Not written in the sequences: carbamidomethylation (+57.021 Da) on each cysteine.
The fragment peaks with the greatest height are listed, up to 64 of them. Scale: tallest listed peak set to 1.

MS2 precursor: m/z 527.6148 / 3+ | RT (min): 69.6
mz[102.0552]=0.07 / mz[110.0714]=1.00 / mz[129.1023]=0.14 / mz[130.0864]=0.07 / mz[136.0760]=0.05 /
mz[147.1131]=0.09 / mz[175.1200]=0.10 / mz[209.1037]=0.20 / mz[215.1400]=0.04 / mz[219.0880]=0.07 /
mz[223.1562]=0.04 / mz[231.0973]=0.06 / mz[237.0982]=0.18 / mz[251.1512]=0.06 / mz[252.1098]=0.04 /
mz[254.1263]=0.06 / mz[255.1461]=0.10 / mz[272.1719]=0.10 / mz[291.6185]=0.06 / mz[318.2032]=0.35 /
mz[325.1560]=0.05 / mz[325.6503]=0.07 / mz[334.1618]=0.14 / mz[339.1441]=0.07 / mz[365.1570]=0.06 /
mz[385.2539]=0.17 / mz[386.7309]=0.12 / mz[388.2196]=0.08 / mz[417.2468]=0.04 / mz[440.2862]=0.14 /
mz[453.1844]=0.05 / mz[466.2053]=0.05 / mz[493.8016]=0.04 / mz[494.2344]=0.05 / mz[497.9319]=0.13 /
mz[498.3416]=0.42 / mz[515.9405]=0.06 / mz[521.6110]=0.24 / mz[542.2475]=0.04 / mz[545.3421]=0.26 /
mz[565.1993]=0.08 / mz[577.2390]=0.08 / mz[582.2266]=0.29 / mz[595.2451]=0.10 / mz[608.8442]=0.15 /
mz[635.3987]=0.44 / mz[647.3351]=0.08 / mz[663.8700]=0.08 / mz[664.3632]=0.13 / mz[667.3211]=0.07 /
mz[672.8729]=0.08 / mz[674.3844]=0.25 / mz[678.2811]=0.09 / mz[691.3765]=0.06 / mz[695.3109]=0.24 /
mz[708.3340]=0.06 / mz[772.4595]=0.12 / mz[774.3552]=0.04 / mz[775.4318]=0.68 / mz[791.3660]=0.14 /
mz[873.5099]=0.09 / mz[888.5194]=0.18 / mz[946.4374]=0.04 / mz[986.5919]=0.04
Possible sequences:
1. (+27.99)-AHQTELTHHLLPR (0.85)
Chemical formula: C69H109N23O20 | Precursor mass error: +0.4 ppm | Explained intensity: 58% | Backbone bonds with an ion: 11 of 12 | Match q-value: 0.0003 | Protein: Cytochrome b-c1 complex subunit 7, mitochondrial (QCR7, P00128) | Position in protein: 78-90 | Order not shown by the fragments: A1-H2
Matched peaks: {"H immonium": 110.0714, "y5": 635.3987, "y4": 498.3416, "y5++": 318.2032, "p-H2O+++": 521.6110, "a2": 209.1037, "b2": 237.0982, "y3": 385.2539, "y10++": 608.8442, "b7-H2O": 791.3660, "y11-NH3++": 664.3632, "y6++": 386.7309, "y6": 772.4595, "y2": 272.1719, "y2-NH3": 255.1461, "b5": 595.2451, "y1": 175.1200, "y7": 873.5099, "b5-H2O": 577.2390, "y11-H2O++": 663.8700, "y11++": 672.8729, "b2-H2O": 219.0880, "E immonium": 102.0552, "b3": 365.1570, "b6": 708.3340, "internal TE": 231.0973, "internal HL": 251.1512, "b4": 466.2053, "y8": 986.5919, "y8++": 493.8016, "b8": 946.4374, "b9++": 542.2475, "internal HL-CO": 223.1562, "internal LT": 215.1400}

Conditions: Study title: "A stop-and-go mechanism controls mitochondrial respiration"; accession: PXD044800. Sample organism: Saccharomyces cerevisiae. Sample details: material: mitochondria. enzyme=trypsin. The spectra were recorded on Orbitrap Exploris 480.